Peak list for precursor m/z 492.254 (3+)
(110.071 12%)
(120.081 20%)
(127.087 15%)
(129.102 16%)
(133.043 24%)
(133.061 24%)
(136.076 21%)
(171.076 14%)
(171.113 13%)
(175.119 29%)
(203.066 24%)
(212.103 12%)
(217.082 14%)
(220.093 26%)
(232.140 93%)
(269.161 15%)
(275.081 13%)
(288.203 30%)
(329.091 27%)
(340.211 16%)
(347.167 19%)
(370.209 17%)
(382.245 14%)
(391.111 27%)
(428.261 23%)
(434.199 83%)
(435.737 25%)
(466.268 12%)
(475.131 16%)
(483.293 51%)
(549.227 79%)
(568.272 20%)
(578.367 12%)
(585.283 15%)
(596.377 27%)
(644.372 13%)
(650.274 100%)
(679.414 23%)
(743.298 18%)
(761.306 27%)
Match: [Carbamyl]-TPKLLTQTDSDGR (80%) / TPK[Carbamyl]LLTQTDSDGR (10%)
Taxon: Homo sapiens
Marked peaks for the first candidate: y(1) 175.119; y(2) 232.140; y(3) 347.167; y(4) 434.199; y(5) 549.227; y(6) 650.274; b(3) 370.209; b(4) 483.293; b(5) 596.377; y(7)-NH3 761.306; b(4)-NH3 466.268; b(5)-H2O 578.367; b(6)-H2O 679.414; b(6)-H2O^2 340.211; int DS 203.066; int TD 217.082

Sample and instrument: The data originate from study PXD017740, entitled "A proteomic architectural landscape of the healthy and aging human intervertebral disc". In terms of species, the sample is from Homo sapiens. Digestion enzyme: trypsin. Peptides were fragmented with HCD and the spectra were recorded on Orbitrap Fusion Lumos.